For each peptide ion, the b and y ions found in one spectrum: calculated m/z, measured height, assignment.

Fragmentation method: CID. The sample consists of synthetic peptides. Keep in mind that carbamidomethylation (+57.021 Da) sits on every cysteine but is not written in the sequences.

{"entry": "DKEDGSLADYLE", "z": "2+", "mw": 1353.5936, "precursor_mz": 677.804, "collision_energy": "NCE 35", "peakList": [[244.129,6,"b2"],[261.145,24,"y2"],[373.172,9,"b3"],[408.690,1,"b8(2+)"],[424.208,11,"y3"],[466.204,2,"b9(2+)"],[488.199,14,"b4"],[539.235,30,"y4"],[545.220,8,"b5"],[547.735,18,"b10(2+)"],[604.278,100,"b11(2+)"],[610.272,30,"y5"],[620.291,5,"y11(2+)"],[632.252,24,"b6"],[723.356,16,"y6"],[745.336,36,"b7"],[810.388,8,"y7"],[816.373,60,"b8"],[867.409,11,"y8"],[931.400,34,"b9"],[982.436,11,"y9"],[1094.464,65,"b10"],[1111.479,10,"y10"],[1207.548,76,"b11"]]}

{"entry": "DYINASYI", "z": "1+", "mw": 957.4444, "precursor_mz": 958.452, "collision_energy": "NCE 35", "peakList": [[506.225,3,"b4"],[567.277,7,"y5"],[577.262,20,"b5"],[664.294,28,"b6"],[680.361,4,"y6"],[827.357,100,"b7"],[843.425,3,"y7"]]}

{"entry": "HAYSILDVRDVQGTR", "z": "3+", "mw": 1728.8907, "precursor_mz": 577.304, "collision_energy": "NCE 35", "peakList": [[209.103,4,"b2"],[372.167,2,"b3"],[465.759,100,"y8(2+)"],[560.315,2,"y5"],[679.873,6,"y12(2+)"],[761.405,34,"y13(2+)"],[796.923,15,"y14(2+)"],[800.394,25,"b7"]]}

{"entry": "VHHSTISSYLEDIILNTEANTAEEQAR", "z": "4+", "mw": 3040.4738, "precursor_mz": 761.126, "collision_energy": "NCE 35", "peakList": [[246.156,3,"y2"],[283.812,1,"b8(3+)"],[338.182,1,"b6(2+)"],[352.172,2,"y6(2+)"],[374.194,6,"b3"],[402.696,2,"y7(2+)"],[425.214,3,"b8(2+)"],[459.717,1,"y8(2+)"],[495.236,3,"y9(2+)"],[503.257,15,"y4"],[506.746,15,"b9(2+)"],[532.607,1,"b14(3+)"],[559.757,3,"y10(2+)"],[563.288,27,"b10(2+)"],[610.281,4,"y11(2+)"],[627.809,27,"b11(2+)"],[632.300,46,"y5"],[641.999,2,"b17(3+)"],[667.303,14,"y12(2+)"],[675.357,3,"b6"],[685.323,39,"b12(2+)"],[703.337,37,"y6"],[708.692,5,"b19(3+)"],[723.845,17,"y13(2+)"],[741.865,100,"b13(2+)"],[746.706,6,"b20(3+)"],[780.387,11,"y14(2+)"],[798.407,100,"b14(2+)"],[804.385,20,"y7"],[836.929,7,"y15(2+)"],[847.082,8,"b23(3+)"],[849.421,3,"b8"],[854.949,87,"b15(2+)"],[890.096,8,"b24(3+)"],[894.442,9,"y16(2+)"],[911.970,18,"b16(2+)"],[918.428,12,"y8"],[932.782,14,"b25(3+)"],[956.461,16,"b26(3+)"],[958.963,9,"y17(2+)"],[962.494,17,"b17(2+)"],[989.465,11,"y9"],[1012.485,3,"b9"],[1015.505,4,"y18(2+)"],[1027.016,20,"b18(2+)"],[1062.534,18,"b19(2+)"],[1118.507,2,"y10"],[1119.556,13,"b20(2+)"],[1125.569,2,"b10"],[1140.553,2,"y20(2+)"],[1170.079,6,"b21(2+)"],[1205.598,5,"b22(2+)"],[1254.611,1,"b11"],[1270.119,2,"b23(2+)"],[1334.641,3,"b24(2+)"]]}

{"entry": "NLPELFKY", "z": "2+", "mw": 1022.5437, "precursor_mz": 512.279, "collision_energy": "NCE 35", "peakList": [[182.081,18,"y1"],[228.134,36,"b2"],[310.176,3,"y2"],[398.716,18,"y6(2+)"],[421.742,25,"b7(2+)"],[454.230,4,"b4"],[455.258,2,"y7(2+)"],[457.245,1,"y3"],[714.382,6,"b6"],[796.424,100,"y6"],[842.477,33,"b7"]]}